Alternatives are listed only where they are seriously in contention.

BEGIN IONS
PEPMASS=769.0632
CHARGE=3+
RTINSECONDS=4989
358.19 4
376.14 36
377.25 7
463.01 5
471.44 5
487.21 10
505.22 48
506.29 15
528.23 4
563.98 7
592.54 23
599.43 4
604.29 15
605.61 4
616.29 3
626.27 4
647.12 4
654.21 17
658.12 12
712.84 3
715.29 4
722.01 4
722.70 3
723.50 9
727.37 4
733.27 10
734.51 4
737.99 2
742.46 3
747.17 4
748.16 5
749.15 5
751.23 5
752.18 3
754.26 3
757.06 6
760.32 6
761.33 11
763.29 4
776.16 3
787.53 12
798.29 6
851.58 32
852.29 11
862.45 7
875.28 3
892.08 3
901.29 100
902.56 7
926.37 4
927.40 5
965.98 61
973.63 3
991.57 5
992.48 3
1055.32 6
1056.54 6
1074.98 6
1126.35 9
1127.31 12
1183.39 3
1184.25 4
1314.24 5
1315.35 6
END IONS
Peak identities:
376.14  y1
377.25  y1 iso1
487.21  y2-H2O
505.22  y2
506.29  y2 iso1
592.54  b9(2+)
604.29  y3
658.12  b10(2+)
715.29  y4-H2O
727.37  b4
733.27  y4
754.26  y11(2+)
798.29  b5
851.58  b13(2+)
862.45  y5
901.29  b14(2+)
926.37  b6
Match: (+229.16)-QLQQAQEAGMEEEVEK(+229.16) (prob. 99%)
Precursor error: +0.2 ppm
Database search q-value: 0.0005
Source protein: Flap endonuclease 1 (Fen1, P39749)
Organism: Mus musculus

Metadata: The study covers Homo sapiens and Mus musculus. Experimental condition: material: hippocampus; tmt channels: Ubqln2 knockout and wild type littermates mixed; method: TMT10-plex SPS-MS3, Orbitrap Fusion; fraction: 6. Protein cleavage by trypsin. Peptides were fragmented with CID. Expect fragment mass errors of up to 0.5 m/z.